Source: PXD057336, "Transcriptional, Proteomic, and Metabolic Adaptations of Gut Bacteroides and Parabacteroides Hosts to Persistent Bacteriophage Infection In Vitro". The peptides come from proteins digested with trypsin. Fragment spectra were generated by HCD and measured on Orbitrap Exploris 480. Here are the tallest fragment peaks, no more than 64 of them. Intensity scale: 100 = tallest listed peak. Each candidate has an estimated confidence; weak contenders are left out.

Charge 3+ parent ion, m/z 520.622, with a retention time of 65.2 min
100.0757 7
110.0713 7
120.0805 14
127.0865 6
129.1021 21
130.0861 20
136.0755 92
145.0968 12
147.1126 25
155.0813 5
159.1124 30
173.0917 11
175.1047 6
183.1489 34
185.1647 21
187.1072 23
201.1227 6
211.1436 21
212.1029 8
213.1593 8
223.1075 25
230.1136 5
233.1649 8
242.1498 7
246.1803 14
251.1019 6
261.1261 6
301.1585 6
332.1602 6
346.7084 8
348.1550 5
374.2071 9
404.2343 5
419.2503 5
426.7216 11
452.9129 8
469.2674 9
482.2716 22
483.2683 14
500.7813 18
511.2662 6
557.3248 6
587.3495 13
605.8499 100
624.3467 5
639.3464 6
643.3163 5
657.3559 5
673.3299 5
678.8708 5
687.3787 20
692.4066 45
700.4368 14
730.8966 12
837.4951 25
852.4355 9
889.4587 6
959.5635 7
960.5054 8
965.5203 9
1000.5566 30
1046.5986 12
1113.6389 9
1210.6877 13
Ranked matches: {"VSYPIYHINNIVK": "99%"}
Chemical formula: C74H114N18O19
Share of listed intensity explained: 69%
Cleavages seen: 10 of 12
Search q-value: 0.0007
Protein match: Phosphoenolpyruvate carboxykinase (ATP) (pckA, A0A6N2V4I3)
Measured neutral mass: 1558.844 Da
Order not fixed by the main ion series: N9-I11
Identified fragments:
m/z 110.07: immonium H
m/z 129.10: y1-H2O
m/z 130.09: y1-NH3
m/z 136.08: immonium Y
m/z 147.11: y1
m/z 159.11: a2
m/z 183.15: internal PI-CO
m/z 185.16: internal IV-CO
m/z 187.11: b2
m/z 211.14: internal PI
m/z 213.16: internal IV
m/z 223.11: internal SY-CO
m/z 246.18: y2
m/z 251.10: internal SY
m/z 332.16: b3-H2O
m/z 348.16: internal SYP
m/z 374.21: internal YPI
m/z 404.23: y10³⁺
m/z 419.25: y7²⁺
m/z 500.78: y8²⁺
m/z 511.27: internal PIYH
m/z 557.32: y9²⁺
m/z 587.35: y5
m/z 605.85: y10²⁺
m/z 624.35: internal PIYHI
m/z 678.87: y11-NH3²⁺
m/z 687.38: y11²⁺
m/z 700.44: y6
m/z 730.90: y12²⁺
m/z 837.50: y7
m/z 1000.56: y8
m/z 1113.64: y9
m/z 1210.69: y10